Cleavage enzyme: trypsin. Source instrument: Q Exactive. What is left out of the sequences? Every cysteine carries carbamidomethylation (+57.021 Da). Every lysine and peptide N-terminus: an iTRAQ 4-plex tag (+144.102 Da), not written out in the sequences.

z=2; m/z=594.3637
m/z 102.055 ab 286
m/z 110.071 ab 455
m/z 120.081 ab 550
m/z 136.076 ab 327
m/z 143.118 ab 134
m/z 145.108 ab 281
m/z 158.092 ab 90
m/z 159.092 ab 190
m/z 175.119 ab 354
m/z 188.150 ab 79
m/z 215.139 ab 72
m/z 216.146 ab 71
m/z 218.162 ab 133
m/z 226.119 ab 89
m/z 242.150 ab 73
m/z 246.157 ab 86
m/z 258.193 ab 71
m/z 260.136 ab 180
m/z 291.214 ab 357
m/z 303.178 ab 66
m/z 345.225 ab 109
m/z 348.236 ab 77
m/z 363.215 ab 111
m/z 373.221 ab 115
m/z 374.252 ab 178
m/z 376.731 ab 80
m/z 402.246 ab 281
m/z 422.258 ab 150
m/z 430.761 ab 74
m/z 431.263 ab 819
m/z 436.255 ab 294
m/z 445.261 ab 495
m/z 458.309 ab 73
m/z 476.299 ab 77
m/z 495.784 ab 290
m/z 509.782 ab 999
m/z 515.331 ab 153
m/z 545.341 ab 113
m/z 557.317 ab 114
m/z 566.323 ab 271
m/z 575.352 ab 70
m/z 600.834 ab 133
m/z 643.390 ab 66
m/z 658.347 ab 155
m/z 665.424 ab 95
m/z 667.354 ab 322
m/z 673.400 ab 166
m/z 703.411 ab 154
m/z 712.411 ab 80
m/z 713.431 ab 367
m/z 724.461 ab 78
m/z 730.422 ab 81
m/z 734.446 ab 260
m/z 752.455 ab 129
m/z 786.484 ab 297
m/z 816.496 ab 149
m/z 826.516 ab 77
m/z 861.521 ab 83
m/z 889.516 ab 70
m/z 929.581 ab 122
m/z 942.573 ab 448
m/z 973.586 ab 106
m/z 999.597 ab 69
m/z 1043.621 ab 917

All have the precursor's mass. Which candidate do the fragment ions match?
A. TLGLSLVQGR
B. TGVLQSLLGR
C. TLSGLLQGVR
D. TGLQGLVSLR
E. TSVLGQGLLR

Answer: B, TGVLQSLLGR. Matching b and y ions: 3 for A, 13 for B, 3 for C, 4 for D and 7 for E.

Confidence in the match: firm, 99%
Assignments: intact tag at 145.108; y1-NH3 at 158.092; y1 at 175.119; a1 at 218.162; b1 at 246.157; b2 at 303.178; y3 at 345.225; a3 at 374.252; b3 at 402.246; y4 at 458.309; b4 at 515.331; y5 at 545.341; b5 at 643.390; y6 at 673.400; b6-H2O at 712.411; b6 at 730.422; y7 at 786.484; y9 at 942.573